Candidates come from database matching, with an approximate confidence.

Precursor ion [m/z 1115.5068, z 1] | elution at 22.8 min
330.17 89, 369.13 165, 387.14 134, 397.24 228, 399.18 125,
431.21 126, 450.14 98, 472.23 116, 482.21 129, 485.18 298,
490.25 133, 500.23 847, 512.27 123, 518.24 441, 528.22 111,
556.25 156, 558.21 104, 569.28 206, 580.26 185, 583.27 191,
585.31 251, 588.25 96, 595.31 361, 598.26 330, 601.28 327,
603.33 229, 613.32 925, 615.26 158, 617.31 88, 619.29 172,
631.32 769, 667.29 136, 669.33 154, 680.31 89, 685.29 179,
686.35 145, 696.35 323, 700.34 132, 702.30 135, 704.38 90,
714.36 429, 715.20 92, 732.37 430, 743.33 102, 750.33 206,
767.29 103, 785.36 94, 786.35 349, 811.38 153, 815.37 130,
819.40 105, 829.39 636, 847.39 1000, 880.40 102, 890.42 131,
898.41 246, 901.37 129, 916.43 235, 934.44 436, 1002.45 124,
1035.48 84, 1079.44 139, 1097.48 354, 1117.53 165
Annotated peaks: y4 at 485.18 | y5 at 598.26 | y6 at 685.29 | y7 at 786.35 | y8 at 901.37 | y9 at 1002.45 | b3 at 330.17 | b4 at 431.21 | b5 at 518.24 | b6 at 631.32 | b7 at 732.37 | b8 at 847.39 | b9 at 934.44 | y5-18 at 580.26 | y6-18 at 667.29 | b5-18 at 500.23 | b6-18 at 613.32 | b7-18 at 714.36 | b8-18 at 829.39 | b9-18 at 916.43 | a5 at 490.25 | a6 at 603.33 | a7 at 704.38 | a8 at 819.40 | parent-18 at 1097.48
Best match: LTDTSLTDSY, 0.99
Monoisotopic mass: 1114.5030 Da | Error: -3.1 ppm | Cleavages seen: 9 of 9 | Protein: PAN2-PAN3 deadenylation complex subunit PAN3 (PAN3, Q58A45) | Position in protein: 152-161 | Organism: Homo sapiens | Neutral mass: 1114.500 Da | Order taken from the database: none

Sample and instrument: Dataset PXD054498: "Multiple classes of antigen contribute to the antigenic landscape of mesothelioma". The sample was taken from Homo sapiens. Sample details: material: pleural effusion cells; clinical group: epithelioid malignant pleural mesothelioma; extract: HLA class I peptides (W6/32 immunoprecipitation). Note that the peptides were measured with no protease digestion. The data come from Bruker Daltonics timsTOF series.